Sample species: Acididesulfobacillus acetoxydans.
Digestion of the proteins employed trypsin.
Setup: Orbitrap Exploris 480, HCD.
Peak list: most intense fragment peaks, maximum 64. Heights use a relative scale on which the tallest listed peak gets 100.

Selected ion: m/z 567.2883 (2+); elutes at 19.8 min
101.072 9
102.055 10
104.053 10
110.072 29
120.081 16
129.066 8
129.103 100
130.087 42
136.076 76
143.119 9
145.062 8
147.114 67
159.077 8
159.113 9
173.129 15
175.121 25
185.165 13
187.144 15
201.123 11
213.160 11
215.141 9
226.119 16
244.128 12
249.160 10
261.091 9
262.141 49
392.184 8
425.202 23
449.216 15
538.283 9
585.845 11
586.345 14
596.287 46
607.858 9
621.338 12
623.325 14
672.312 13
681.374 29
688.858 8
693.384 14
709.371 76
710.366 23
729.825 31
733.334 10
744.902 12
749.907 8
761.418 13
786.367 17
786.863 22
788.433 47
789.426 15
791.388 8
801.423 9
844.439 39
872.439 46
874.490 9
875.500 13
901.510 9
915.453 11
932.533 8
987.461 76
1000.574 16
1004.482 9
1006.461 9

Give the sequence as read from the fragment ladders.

The 2+ precursor at m/z 567.2883 corresponds to a neutral mass of 1132.562 Da.

y ladder as read from the C-terminus, with water plus a proton (19.018) as the base:
y1 147.114: +128.096 = K
y2 262.141: +115.027 = D
y3 425.202: +163.061 = Y
y4 538.283: +113.081 = L/I
From the final y ion to the full peptide (MH+): 595.29 = an unread stretch

b ions read from the N-terminal end; the starting point is a proton (1.007):
b 449.216: +448.209 = an unread stretch
b 596.287: +147.071 = F
b 709.371: +113.084 = L/I
b 872.439: +163.068 = Y
b 987.461: +115.022 = D
Interval from the last b ion to the full peptide (MH+ less H2O): 128.10 = K

Result: [gap 448.209]FLYDK, incomplete where a mass is shown. L is written for L/I.

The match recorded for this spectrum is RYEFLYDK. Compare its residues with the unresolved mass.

The gap of 448.209 is RYE, calculated 448.207.
The whole peptide comes to 1132.555 Da, against 1132.562 measured.

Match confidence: 0.99
Ion assignments: 129.103 [y1-H2O]; 709.371 [b5]; 136.076 [immonium Y]; 987.461 [b7]; 147.114 [y1]; 262.141 [y2]; 596.287 [b4]; 872.439 [b6]; 130.087 [y1-NH3]; 844.439 [a6]; 681.374 [a5]; 425.202 [y3]; 120.081 [immonium F]; 449.216 [b3]; 244.128 [y2-H2O]; 102.055 [immonium E]; 538.283 [y4]; 392.184 [internal-LYD]